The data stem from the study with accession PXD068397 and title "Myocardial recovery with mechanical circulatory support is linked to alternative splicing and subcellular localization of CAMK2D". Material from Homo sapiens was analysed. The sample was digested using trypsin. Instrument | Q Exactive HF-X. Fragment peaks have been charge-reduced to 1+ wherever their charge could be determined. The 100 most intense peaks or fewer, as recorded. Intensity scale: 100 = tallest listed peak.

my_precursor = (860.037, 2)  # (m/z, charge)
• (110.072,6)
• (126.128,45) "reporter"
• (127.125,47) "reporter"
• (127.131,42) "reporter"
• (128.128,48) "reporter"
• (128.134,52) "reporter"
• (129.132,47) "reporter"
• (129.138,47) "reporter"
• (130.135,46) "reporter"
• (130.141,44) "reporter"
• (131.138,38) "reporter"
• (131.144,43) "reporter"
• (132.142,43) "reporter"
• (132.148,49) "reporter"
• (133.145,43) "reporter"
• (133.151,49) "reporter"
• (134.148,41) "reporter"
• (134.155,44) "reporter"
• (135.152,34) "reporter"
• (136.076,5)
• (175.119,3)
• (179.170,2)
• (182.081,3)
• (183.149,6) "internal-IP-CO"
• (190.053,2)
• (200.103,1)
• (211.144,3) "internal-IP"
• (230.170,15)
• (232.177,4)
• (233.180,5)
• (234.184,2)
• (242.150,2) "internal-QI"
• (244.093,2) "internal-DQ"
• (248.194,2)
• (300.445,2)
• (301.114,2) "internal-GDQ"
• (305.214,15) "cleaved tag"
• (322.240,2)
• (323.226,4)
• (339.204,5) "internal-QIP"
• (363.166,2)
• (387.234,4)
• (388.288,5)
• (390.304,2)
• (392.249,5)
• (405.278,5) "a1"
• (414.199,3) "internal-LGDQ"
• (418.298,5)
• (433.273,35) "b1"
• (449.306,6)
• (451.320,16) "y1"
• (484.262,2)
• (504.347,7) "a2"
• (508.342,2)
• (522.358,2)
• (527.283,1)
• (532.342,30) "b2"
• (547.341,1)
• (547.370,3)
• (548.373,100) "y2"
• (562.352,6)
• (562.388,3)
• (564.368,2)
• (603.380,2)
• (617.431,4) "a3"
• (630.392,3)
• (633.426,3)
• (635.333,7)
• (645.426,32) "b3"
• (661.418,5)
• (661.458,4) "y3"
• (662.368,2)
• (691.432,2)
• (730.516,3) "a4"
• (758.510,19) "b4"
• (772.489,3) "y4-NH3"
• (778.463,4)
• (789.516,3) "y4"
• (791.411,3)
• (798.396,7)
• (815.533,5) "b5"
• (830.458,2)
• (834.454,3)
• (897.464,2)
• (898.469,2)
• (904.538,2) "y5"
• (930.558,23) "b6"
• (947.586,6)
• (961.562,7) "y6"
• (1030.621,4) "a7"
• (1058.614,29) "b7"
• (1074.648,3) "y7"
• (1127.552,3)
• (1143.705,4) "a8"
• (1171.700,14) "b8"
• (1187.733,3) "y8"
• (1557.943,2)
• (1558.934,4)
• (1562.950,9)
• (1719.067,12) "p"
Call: (+304.21)-QVLLGDQIPK(+304.21) (very strong)
Formula: C66[13C]14H137N15[15N]4O21; Monoisotopic mass: 1718.0588 Da; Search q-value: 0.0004; Organism: Homo sapiens; Order not fixed by the main ion series: none